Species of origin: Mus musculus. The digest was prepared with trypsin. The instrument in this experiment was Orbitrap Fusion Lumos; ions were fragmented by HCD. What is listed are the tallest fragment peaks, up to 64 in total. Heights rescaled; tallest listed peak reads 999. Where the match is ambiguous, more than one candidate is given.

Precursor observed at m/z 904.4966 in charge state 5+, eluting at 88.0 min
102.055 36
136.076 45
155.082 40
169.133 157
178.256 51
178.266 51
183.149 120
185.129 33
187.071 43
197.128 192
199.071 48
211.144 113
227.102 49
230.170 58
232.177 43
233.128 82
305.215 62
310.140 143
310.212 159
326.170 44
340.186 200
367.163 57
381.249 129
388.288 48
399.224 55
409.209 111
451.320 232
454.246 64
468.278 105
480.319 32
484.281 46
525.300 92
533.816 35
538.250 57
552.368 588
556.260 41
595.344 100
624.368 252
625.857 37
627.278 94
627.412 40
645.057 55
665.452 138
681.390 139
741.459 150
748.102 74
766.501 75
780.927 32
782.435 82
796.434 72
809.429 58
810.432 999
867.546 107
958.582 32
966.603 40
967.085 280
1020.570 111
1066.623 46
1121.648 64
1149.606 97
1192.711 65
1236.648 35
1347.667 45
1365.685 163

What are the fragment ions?
451.32 (y1); 552.37 (y2); 665.45 (y3); 766.50 (y4); 867.55 (y5); 1192.71 (y8); 967.09 (y12^2); 645.06 (y12^3); 1121.65 (y15^2); 748.10 (y15^3); 468.28 (b1); 525.30 (b2); 624.37 (b3); 681.39 (b4); 810.43 (b5); 1020.57 (b7); 1149.61 (b8); 1236.65 (b9); 1365.69 (b10); 1347.67 (b10-H2O); 782.44 (a5); 155.08 (int. GP); 169.13 (int. PV-CO); 183.15 (int. PL-CO); 185.13 (int. LA); 187.07 (int. GE); 197.13 (int. PV); 211.14 (int. PL); 227.10 (int. EP); 310.14 (int. PPD); 310.21 (int. PVL); 326.17 (int. EPV); 340.19 (int. EPL); 367.16 (int. GPPD); 381.25 (int. PVLA); 399.22 (int. LAVD); 480.32 (int. PVLAV); 556.26 (int. PLESE); 595.34 (int. PVLAVD); 627.28 (int. PYGPPD); 627.41 (int. PPK(tmtpro)); 741.46 (int. PPK(tmtpro)N); 102.06 (imm(E)); 136.08 (imm(Y)); 305.22 (whole tag)

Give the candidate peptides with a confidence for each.
#1 (tmtpro)-YGVGEPLESEPVLAVDPYGPPDPPK(tmtpro)NPEVTTITK(tmtpro): 0.99

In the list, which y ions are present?
y1, y2, y3, y4, y5, y8, y12 and y15.

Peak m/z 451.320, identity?
At m/z 451.320: y1, corresponding to the last residue (K), charge 1+.

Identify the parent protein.
Titin (Ttn, A2ASS6), residues 23424 to 23457.